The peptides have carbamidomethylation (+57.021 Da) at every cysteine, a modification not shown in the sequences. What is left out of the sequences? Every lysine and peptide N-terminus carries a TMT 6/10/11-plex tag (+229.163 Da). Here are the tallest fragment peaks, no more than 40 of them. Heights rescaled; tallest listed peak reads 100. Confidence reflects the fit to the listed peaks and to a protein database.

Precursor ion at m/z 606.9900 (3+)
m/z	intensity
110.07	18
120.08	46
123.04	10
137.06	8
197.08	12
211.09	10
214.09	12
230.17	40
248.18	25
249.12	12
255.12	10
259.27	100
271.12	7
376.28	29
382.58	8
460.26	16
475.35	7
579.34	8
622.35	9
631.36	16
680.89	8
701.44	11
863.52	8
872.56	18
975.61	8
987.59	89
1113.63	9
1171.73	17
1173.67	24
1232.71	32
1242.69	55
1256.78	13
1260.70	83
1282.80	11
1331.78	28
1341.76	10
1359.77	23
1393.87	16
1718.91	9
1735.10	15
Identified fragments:
872.56 → b4
987.59 → b5 +D
1173.67 → b6 +W
1260.70 → b7 +S
1359.77 → b8 +V
249.12 → y2-CH4SO
1242.69 → b7-H2O
1341.76 → b8-H2O
1232.71 → a7
1331.78 → a8
120.08 → imm F
230.17 → cleaved tag
Proposed peptides:
1) AVKDDWSVFM(ox)F: 0.95
PTMs: oxidation on M10 | Formula: C80[13C]8H129N15[15N]2O22S | Theoretical neutral mass: 1817.9428 Da | Matched intensity: 52% | From protein: Thioredoxin-like protein YtpP (ytpP, O34357) | Position in protein: 13-23 | Species: Bacillus subtilis | Observed mass: 1817.948 Da | Termini: one end was not made by the enzyme

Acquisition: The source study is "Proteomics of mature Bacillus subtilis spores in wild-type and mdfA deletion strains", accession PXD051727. Sample species: Bacillus subtilis PY79. Conditions of this sample: strain: PY79; material: mature spores; extract: high pH reversed-phase peptide fraction; fraction: 6. enzyme=trypsin. The experiment used Orbitrap Fusion as its mass spectrometer.